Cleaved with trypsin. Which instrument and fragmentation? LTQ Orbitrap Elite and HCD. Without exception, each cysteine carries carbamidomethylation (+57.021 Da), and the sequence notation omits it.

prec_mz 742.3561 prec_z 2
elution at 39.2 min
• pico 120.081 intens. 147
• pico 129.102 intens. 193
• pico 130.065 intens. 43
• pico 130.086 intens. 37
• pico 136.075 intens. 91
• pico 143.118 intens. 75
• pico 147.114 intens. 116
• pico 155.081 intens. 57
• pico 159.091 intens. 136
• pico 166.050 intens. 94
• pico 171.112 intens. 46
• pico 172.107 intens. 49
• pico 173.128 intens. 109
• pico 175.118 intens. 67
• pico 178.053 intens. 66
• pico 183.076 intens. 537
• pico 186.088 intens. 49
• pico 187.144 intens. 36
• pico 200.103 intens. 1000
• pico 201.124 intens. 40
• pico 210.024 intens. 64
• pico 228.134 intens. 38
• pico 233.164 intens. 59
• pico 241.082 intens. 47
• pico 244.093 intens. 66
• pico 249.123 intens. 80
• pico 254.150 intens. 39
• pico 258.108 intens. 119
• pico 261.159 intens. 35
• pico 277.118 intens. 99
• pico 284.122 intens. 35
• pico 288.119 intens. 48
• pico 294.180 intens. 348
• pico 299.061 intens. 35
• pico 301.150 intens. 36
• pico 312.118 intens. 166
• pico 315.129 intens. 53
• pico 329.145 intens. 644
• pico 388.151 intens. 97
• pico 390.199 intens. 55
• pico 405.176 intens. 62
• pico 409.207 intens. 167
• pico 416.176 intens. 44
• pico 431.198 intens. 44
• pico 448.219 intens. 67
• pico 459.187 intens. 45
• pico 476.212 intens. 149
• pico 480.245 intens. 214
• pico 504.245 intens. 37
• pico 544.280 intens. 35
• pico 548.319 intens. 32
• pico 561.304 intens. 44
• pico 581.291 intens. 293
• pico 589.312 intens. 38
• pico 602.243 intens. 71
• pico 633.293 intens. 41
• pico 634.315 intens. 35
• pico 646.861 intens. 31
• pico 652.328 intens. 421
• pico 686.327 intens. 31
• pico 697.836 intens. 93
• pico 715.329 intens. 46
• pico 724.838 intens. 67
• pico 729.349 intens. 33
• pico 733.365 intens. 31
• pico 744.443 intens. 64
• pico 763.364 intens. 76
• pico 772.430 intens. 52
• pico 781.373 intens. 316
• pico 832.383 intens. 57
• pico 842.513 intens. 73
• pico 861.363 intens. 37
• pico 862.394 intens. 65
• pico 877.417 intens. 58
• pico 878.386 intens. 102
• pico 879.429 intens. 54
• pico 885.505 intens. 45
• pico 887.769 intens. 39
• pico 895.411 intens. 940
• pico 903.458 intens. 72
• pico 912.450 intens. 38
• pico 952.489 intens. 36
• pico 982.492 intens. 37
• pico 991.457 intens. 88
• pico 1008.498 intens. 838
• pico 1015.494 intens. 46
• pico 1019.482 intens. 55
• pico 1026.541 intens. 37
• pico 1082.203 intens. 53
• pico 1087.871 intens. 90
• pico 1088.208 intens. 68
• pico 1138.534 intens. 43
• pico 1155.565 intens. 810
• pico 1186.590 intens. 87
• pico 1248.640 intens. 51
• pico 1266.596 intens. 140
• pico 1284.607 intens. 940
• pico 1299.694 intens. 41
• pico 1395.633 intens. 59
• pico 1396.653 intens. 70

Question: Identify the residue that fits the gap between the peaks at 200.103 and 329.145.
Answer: Here the gap is 129.042, a match for glutamate (E) with its residue mass of 129.043.

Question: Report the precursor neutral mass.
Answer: The calculation (m/z − 1.00728) × 2 returns 1482.698 Da.

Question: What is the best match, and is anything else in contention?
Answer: AQEFLNEATADFK (prob. 99%)

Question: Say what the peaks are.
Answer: 147.114 = y1; 294.180 = y2; 409.207 = y3; 480.245 = y4; 581.291 = y5; 652.328 = y6; 781.373 = y7; 895.411 = y8; 1008.498 = y9; 1155.565 = y10; 1284.607 = y11; 200.103 = b2; 329.145 = b3; 476.212 = b4; 832.383 = b7; 129.102 = y1-18; 130.086 = y1-17; 634.315 = y6-18; 763.364 = y7-18; 878.386 = y8-17; 1138.534 = y10-17; 1266.596 = y11-18; 1395.633 = y12-17; 697.836 = y12-18^2; 183.076 = b2-17; 312.118 = b3-17; 459.187 = b4-17; 172.107 = a2; 301.150 = a3; 448.219 = a4; 228.134 = internal-LN; 233.164 = internal-FL-28; 244.093 = internal-NE; 249.123 = internal-EF-28; 258.108 = internal-QE; 261.159 = internal-FL; 277.118 = internal-EF; 288.119 = internal-TAD; 315.129 = internal-NEA; 390.199 = internal-EFL; 405.176 = internal-QEF; 416.176 = internal-NEAT; 504.245 = internal-EFLN; 120.081 = Imm-F

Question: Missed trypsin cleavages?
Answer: Zero missed sites.

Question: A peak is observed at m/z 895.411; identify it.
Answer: Peak at m/z 895.411, assigned y8: the last 8 residues (NEATADFK), charge 1+.

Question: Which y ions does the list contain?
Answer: y1, y2, y3, y4, y5, y6, y7, y8, y9, y10 and y11.

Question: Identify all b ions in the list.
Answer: b2, b3, b4 and b7.